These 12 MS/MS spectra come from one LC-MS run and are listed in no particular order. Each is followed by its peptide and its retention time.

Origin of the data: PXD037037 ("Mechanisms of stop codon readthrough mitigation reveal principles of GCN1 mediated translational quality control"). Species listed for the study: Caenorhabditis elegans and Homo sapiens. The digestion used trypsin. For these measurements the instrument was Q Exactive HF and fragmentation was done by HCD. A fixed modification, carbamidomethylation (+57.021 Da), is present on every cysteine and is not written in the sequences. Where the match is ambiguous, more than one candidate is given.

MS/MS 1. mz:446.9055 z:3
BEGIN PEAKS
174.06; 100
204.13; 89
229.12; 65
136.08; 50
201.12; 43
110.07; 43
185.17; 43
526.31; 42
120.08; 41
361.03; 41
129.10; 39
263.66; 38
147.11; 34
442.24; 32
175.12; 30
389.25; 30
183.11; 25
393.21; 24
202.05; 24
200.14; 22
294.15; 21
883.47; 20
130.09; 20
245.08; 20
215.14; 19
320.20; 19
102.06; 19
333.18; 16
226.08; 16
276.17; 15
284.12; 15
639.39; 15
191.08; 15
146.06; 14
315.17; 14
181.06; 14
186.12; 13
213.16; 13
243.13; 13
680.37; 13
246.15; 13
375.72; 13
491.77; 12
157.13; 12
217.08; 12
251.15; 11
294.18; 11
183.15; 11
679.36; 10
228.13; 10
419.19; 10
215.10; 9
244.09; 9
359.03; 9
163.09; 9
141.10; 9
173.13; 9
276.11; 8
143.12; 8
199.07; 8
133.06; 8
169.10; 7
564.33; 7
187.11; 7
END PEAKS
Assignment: ENLVDEIHLTR (confident)
Explained peaks: a1 102.06, imm(H) 110.07, y1 175.12, y3-H2O²⁺ 186.12, b2-H2O 226.08, b2 244.09, y4²⁺ 263.66, y2 276.17, y5²⁺ 320.20, y6-H2O²⁺ 375.72, y3 389.25, y7²⁺ 442.24, y8²⁺ 491.77, y4 526.31, y5 639.39, y7 883.47
tR = 103.8 min

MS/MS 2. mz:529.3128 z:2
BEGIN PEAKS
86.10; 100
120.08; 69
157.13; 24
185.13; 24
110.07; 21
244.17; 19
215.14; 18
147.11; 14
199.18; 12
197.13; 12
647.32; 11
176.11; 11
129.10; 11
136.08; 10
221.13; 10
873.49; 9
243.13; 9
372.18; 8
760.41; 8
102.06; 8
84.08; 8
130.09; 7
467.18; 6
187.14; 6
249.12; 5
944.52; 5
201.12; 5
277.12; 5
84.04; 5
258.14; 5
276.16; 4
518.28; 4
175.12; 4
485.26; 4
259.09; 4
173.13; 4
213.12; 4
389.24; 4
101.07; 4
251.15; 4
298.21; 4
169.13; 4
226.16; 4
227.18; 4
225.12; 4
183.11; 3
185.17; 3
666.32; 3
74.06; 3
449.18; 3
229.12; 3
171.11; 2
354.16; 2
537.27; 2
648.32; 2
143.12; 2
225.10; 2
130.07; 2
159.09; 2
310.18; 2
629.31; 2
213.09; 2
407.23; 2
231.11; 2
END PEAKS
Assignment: LALIEELEK (confident)
Explained peaks: imm(E-H2O) 84.04, imm(K-NH3) 84.08, imm(L/I) 86.10, imm(E) 102.06, y1-H2O 129.10, y1-NH3 130.09, y1 147.11, a2 157.13, b2 185.13, y2-H2O 258.14, y2 276.16, b3 298.21, IEE-H2O internal 354.16, IEE internal 372.18, y3 389.24, LIEE internal 485.26, y4 518.28, y5-H2O 629.31, y5 647.32, y6 760.41, y7 873.49, y8 944.52
tR = 123.4 min

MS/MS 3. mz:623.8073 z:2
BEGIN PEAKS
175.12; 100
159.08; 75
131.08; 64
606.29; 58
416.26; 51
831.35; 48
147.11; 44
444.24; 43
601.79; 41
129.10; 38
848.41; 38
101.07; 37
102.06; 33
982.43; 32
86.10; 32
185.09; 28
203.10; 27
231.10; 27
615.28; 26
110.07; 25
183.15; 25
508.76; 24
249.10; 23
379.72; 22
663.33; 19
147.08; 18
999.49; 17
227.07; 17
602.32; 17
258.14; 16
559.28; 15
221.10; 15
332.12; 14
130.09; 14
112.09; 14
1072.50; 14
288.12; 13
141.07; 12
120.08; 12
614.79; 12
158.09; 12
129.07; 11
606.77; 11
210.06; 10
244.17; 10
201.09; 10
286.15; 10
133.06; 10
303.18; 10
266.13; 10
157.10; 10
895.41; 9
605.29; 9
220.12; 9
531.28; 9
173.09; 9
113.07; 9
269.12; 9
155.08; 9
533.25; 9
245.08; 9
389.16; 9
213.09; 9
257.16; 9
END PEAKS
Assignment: TEEERADIQR (confident)
Explained peaks: imm(L/I) 86.10, imm(Q) 101.07, imm(E) 102.06, imm(R-NH3) 112.09, y1-NH3 158.09, y1 175.12, a2 203.10, b2-H2O 213.09, b2 231.10, y2-NH3 286.15, y2 303.18, y6²⁺ 379.72, y3 416.26, y7²⁺ 444.24, y8²⁺ 508.76, y4 531.28, precursor-H2O²⁺ 614.79, precursor-NH3²⁺ 615.28, b7 831.35, y8-NH3 999.49, b9 1072.50
tR = 19.1 min

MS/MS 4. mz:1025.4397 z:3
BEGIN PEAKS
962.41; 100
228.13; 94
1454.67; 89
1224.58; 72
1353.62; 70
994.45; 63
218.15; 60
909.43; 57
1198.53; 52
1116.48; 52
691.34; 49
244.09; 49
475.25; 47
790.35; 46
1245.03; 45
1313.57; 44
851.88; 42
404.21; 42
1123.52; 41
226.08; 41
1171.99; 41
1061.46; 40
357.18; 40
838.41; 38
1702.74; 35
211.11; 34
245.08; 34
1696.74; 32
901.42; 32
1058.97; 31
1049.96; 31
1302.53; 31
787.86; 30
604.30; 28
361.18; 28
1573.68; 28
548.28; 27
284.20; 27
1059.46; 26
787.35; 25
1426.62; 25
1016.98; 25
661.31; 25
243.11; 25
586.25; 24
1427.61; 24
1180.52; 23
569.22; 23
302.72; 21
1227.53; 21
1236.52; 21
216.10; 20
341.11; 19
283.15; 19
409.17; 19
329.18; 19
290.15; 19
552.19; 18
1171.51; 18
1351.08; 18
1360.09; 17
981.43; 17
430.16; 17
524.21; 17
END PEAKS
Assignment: LNENDEQDEGEVEFLDHVGDEGEAGEAK (confident)
Explained peaks: b2-NH3 211.11, NE-CO internal 216.10, y2 218.15, NE-H2O internal 226.08, b2 228.13, NE internal 244.09, DE internal 245.08, a3 329.18, b3 357.18, y4 404.21, y5 475.25, b5-NH3 569.22, b5 586.25, y6 604.30, y7 661.31, y15²⁺ 787.35, y15²⁺ iso1 787.86, y8 790.35, y16²⁺ 851.88, y17²⁺ 901.42, y10 962.41, y19²⁺ 994.45, y20-H2O²⁺ 1049.96, y20²⁺ 1058.97, y11 1061.46, y21²⁺ 1116.48, y22-H2O²⁺ 1171.51, y22-NH3²⁺ 1171.99, y22²⁺ 1180.52, y12 1198.53, y23-NH3²⁺ 1236.52, y23²⁺ 1245.03, y24²⁺ 1302.53, y13 1313.57, y14 1426.62, y15 1573.68, y16 1702.74
tR = 113.5 min

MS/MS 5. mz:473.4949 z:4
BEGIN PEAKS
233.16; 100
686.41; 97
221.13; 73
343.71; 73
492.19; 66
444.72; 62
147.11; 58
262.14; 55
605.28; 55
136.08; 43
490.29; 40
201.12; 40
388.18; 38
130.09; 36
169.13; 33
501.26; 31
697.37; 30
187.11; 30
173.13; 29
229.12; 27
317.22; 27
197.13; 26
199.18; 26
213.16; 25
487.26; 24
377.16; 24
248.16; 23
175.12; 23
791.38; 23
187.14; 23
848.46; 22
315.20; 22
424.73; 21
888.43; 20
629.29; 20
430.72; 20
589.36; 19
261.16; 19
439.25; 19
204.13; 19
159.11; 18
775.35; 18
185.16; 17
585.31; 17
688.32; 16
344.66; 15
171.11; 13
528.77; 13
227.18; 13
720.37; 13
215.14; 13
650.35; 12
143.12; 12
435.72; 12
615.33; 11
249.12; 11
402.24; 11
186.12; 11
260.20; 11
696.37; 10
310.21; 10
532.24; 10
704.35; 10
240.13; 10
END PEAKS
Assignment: LSGLGHAHDLVSVIDDDK (confident)
Explained peaks: y1-NH3 130.09, y1 147.11, a2 173.13, b2 201.12, b3-H2O 240.13, y2 262.14, b9-H2O²⁺ 435.72, b9²⁺ 444.72, y4 492.19, b10²⁺ 501.26, b12-H2O²⁺ 585.31, y5 605.28, y6 704.35, y7 791.38, b9 888.43
tR = 104.7 min

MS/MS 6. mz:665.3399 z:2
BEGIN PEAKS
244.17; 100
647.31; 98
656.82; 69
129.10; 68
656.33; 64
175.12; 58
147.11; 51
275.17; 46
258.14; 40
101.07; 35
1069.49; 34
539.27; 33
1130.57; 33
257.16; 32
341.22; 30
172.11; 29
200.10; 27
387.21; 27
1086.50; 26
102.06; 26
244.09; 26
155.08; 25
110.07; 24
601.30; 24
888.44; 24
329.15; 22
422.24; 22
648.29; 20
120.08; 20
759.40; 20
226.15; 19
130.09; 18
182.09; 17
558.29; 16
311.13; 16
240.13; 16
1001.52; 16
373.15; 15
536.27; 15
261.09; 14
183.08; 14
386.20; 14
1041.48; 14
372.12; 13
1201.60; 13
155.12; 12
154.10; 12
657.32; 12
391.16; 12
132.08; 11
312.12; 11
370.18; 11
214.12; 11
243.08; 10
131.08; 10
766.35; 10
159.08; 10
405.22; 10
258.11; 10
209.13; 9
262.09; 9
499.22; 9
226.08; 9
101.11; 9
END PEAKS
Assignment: QAEIETREEPK (confident)
Explained peaks: a1 101.07, imm(K) 101.11, imm(E) 102.06, y1-H2O 129.10, y1-NH3 130.09, y1 147.11, a2 172.11, b2-H2O 182.09, b2-NH3 183.08, b2 200.10, y2-H2O 226.15, y2 244.17, b3-H2O 311.13, b3-NH3 312.12, b3 329.15, y10²⁺ 601.30, precursor-H2O²⁺ 656.33, precursor-NH3²⁺ 656.82, y6 759.40, y7 888.44, y8 1001.52, b9-NH3 1069.49, b9 1086.50, y9 1130.57, y10 1201.60
tR = 24.2 min

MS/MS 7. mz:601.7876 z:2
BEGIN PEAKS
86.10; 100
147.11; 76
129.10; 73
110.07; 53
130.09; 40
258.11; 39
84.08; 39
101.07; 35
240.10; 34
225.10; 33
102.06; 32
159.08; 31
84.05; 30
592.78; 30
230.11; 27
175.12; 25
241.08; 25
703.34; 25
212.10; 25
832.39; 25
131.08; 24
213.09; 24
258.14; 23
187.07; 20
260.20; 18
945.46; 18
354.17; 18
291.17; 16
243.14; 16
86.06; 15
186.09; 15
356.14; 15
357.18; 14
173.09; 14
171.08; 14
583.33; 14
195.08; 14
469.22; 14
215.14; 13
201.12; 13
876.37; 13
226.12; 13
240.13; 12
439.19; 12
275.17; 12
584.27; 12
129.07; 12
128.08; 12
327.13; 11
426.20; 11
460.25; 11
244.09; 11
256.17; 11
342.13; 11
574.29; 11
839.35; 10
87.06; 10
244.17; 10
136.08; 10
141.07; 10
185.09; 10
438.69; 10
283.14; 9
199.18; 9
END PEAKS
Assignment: QELEENNAQK (confident)
Explained peaks: imm(E-H2O) 84.05, imm(K-NH3) 84.08, imm(L/I) 86.10, imm(N) 87.06, a1 101.07, imm(E) 102.06, y1-H2O 129.10, y1-NH3 130.09, y1 147.11, NA internal 186.09, EL-CO internal 215.14, a2 230.11, b2-H2O 240.10, b2-NH3 241.08, EL internal 243.14, EN internal 244.09, b2 258.11, y2-NH3 258.14, y2 275.17, b3-NH3 354.17, y4 460.25, y5 574.29, precursor-H2O²⁺ 592.78, y6 703.34, y7 832.39, b7-H2O 839.35, y8 945.46
tR = 16.2 min

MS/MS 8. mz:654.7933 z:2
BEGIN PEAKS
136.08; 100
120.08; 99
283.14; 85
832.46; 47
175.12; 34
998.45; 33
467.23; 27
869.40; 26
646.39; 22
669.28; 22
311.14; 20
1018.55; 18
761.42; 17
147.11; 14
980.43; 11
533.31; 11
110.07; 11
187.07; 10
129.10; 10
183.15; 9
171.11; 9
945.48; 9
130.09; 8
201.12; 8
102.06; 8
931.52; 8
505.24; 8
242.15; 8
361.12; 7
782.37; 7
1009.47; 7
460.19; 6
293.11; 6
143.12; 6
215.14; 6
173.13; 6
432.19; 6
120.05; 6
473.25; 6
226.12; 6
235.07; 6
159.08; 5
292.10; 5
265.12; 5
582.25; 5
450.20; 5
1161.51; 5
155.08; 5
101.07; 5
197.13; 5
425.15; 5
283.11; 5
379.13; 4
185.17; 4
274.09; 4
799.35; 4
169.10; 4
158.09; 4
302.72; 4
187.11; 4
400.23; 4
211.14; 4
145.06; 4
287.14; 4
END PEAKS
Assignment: FYESLSDYER (confident)
Explained peaks: imm(E) 102.06, imm(F) 120.08, imm(Y) 136.08, y1-NH3 158.09, SL-CO internal 173.13, y1 175.12, SL internal 201.12, YE-CO internal 265.12, a2 283.14, y2-NH3 287.14, YE internal 293.11, b2 311.14, y3-NH3 450.20, y3 467.23, y4 582.25, y5 669.28, y6 782.37, y7 869.40, y8-H2O 980.43, y8 998.45, y9 1161.51
tR = 87.1 min

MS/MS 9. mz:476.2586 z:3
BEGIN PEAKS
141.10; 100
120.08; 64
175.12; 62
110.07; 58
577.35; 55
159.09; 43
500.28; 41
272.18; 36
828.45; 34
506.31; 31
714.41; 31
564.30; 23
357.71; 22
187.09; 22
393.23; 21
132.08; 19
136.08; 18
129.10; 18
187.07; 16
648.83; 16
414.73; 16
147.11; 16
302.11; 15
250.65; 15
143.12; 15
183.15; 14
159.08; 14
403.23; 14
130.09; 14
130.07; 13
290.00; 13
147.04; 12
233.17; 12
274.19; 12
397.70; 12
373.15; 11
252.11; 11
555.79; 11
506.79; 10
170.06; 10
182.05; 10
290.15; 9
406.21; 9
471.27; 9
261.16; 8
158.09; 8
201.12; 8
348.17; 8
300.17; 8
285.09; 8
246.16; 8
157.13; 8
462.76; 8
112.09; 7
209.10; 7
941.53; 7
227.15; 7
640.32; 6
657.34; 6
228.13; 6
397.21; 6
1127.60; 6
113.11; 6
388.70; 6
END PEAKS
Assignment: LWDALNHAIFAR (confident)
Explained peaks: imm(H) 110.07, imm(R-NH3) 112.09, imm(F) 120.08, y1-NH3 158.09, DA-CO internal 159.08, imm(W) 159.09, y1 175.12, DA internal 187.07, HA internal 209.10, LN internal 228.13, IF-CO internal 233.17, y2 246.16, NH internal 252.11, IF internal 261.16, a2 272.18, WD internal 302.11, y6²⁺ 357.71, WDA internal 373.15, y3 393.23, y7-NH3²⁺ 406.21, y7²⁺ 414.73, y8-NH3²⁺ 462.76, y8²⁺ 471.27, y4 506.31, y9²⁺ 506.79, y10-NH3²⁺ 555.79, y10²⁺ 564.30, y5 577.35, y11-NH3²⁺ 648.83, y11²⁺ 657.34, y6 714.41, y7 828.45, y8 941.53, y10 1127.60
tR = 132.9 min

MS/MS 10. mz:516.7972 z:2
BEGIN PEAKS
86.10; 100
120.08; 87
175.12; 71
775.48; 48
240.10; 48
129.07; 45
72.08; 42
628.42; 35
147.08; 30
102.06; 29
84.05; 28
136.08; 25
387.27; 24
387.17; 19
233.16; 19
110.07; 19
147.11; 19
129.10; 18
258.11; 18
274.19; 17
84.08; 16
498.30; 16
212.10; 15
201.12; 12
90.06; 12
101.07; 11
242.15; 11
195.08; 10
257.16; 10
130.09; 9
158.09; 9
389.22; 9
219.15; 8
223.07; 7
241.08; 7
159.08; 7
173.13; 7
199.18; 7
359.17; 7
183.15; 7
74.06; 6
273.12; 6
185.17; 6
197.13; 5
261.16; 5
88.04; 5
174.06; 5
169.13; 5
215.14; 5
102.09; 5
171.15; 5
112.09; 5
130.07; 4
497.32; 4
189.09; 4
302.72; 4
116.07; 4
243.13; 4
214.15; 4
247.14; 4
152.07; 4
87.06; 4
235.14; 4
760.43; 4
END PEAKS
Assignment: EQFIQIVR (confident)
Explained peaks: imm(V) 72.08, imm(E-H2O) 84.05, imm(L/I) 86.10, imm(Q) 101.07, a1 102.06, imm(R-NH3) 112.09, imm(F) 120.08, y1-NH3 158.09, y1 175.12, IQ-CO internal 214.15, FI-CO internal 233.16, b2-H2O 240.10, b2-NH3 241.08, IQ internal 242.15, y2-NH3 257.16, b2 258.11, FI internal 261.16, y2 274.19, b3-H2O 387.17, y3 387.27, QFI internal 389.22, y4-H2O 497.32, y4-NH3 498.30, y5 628.42, y6 775.48
tR = 98.6 min

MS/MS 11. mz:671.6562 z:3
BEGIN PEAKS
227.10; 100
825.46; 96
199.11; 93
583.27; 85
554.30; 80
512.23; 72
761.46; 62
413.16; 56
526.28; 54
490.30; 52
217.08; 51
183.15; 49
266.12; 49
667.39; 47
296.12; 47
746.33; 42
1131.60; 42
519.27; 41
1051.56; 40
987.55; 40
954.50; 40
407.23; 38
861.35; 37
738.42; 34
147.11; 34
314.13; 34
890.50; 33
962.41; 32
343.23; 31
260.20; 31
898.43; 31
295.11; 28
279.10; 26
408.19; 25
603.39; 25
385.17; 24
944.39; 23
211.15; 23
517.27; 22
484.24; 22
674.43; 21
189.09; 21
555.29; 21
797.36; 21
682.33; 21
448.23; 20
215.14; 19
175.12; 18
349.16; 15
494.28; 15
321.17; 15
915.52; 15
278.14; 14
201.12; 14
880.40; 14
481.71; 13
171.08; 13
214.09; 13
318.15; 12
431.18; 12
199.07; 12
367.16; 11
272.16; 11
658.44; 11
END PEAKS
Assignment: AGHM(+15.99)VAYDTPESAIFM(+15.99)LK (confident)
Explained peaks: y1 147.11, DT-CO internal 189.09, DT-H2O internal 199.07, TP internal 199.11, DT internal 217.08, PE internal 227.10, y2 260.20, b3 266.12, SAI internal 272.16, YD internal 279.10, FM(+15.99) internal 295.11, DTP-H2O internal 296.12, DTP internal 314.13, M(+15.99)VA internal 318.15, y3-CH4SO 343.23, b4-CH4SO 349.16, PESA internal 385.17, y3 407.23, IFM(+15.99) internal 408.19, b4 413.16, b8²⁺ 431.18, b5-CH4SO 448.23, b9²⁺ 481.71, y4-CH4SO 490.30, y9-CH4SO²⁺ 494.28, b5 512.23, y9-H2O²⁺ 517.27, b6-CH4SO 519.27, y9²⁺ 526.28, y4 554.30, b6 583.27, y5-CH4SO 603.39, y5 667.39, y6-CH4SO 674.43, b7-CH4SO 682.33, y6 738.42, b7 746.33, y7-CH4SO 761.46, b8-CH4SO 797.36, y7 825.46, b8 861.35, y8-CH4SO 890.50, b9-H2O 944.39, y8 954.50, b9 962.41, y9-CH4SO 987.55, y9 1051.56
tR = 120.2 min

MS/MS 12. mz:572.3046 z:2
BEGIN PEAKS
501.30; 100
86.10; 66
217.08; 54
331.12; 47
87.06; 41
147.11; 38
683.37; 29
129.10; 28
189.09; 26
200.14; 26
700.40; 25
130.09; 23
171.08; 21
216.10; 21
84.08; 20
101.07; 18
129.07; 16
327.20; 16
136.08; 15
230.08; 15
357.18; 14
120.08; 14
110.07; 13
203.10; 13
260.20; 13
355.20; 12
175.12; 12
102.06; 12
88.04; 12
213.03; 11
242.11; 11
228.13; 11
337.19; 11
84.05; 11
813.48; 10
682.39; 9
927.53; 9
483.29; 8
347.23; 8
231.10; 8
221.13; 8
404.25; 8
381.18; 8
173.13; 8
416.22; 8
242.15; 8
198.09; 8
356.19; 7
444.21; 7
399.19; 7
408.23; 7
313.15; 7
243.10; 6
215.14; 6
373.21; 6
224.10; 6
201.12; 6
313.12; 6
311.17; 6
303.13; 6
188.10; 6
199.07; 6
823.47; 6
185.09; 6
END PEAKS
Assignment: TDNLQAPGSIK (confident)
Explained peaks: imm(Q-NH3) 84.05, imm(K-NH3) 84.08, imm(L/I) 86.10, imm(N) 87.06, imm(D) 88.04, imm(Q) 101.07, y1-H2O 129.10, y1-NH3 130.09, y1 147.11, SI-CO internal 173.13, a2 189.09, b2-H2O 199.07, NL-CO internal 200.14, SI internal 201.12, b2 217.08, PGS-H2O internal 224.10, NL internal 228.13, DN internal 230.08, PGS internal 242.11, y5-H2O²⁺ 242.15, y2 260.20, a3 303.13, b3-H2O 313.12, APGS internal 313.15, b3 331.12, y3 347.23, PGSI internal 355.20, y4 404.25, a4 416.22, b4 444.21, y5-H2O 483.29, y5 501.30, y7-H2O 682.39, y7-NH3 683.37, y7 700.40, y8 813.48, y9 927.53
tR = 52.8 min